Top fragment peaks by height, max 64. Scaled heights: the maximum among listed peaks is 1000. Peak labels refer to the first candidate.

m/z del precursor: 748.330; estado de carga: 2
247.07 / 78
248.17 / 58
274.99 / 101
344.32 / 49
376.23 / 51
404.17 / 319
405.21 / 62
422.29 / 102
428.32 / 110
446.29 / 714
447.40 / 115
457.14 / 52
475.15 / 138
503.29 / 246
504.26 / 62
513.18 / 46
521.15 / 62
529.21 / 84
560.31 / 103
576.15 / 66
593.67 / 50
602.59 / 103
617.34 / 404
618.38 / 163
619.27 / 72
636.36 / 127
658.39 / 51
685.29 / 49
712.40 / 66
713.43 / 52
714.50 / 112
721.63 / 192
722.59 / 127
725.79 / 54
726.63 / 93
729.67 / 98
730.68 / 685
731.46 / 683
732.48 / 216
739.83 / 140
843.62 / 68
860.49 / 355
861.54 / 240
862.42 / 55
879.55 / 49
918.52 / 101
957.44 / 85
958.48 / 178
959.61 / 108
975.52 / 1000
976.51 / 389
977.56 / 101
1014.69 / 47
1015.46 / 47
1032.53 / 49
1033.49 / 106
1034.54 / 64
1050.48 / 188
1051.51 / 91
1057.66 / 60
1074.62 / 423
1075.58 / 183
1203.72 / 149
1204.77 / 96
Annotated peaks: 446.29 (y4+), 560.31 (y5+), 617.34 (y6+), 731.46 (y7+), 860.49 (y8+), 975.52 (y9+), 1074.62 (y10+), 1203.72 (y11+), 602.59 (y11++), 422.29 (b3+), 521.15 (b4+), 636.36 (b5+), 879.55 (b7+), 1050.48 (b9+), 428.32 (y4-H2O+), 714.50 (y7-NH3+), 957.44 (y9-H2O+), 958.48 (y9-NH3+), 1057.66 (y10-NH3+), 404.17 (b3-H2O+), 503.29 (b4-H2O+), 918.52 (b8-H2O+), 1032.53 (b9-H2O+), 1033.49 (b9-NH3+), 447.40 (y4+ iso1), 732.48 (y7+ iso1), 861.54 (y8+ iso1), 959.61 (y9-NH3+ iso1), 976.51 (y9+ iso1), 1034.54 (b9-NH3+ iso1), 1051.51 (b9+ iso1), 1075.58 (y10+ iso1), 1204.77 (y11+ iso1)
Matches:
- EYEVDENGNPTTK (very strong)
Modifications: none
Explained intensity: 71%
Bonds covered: 8 of 12
From protein: Listeria/Bacterioides repeat-containing protein (SAMN02745229_03511, A0A1M6DFM6)
Position in protein: 1404-1416
Residues whose order the peaks leave open: E1-Y2, P10-K13

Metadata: Seven gut bacterial species were grown in YCFA medium with wheat straw fiber or fructose as single cultures, pairwise cultures and four-member consortia to test how community partners reshape each species' proteome. Cell pellets and culture supernatants were profiled by GeLC-MS/MS or fractionated shotgun proteomics. Peptides were generated by digestion with trypsin. Method used for fragmentation: CID. Low-resolution MS/MS; allow 0.5 m/z on fragment masses.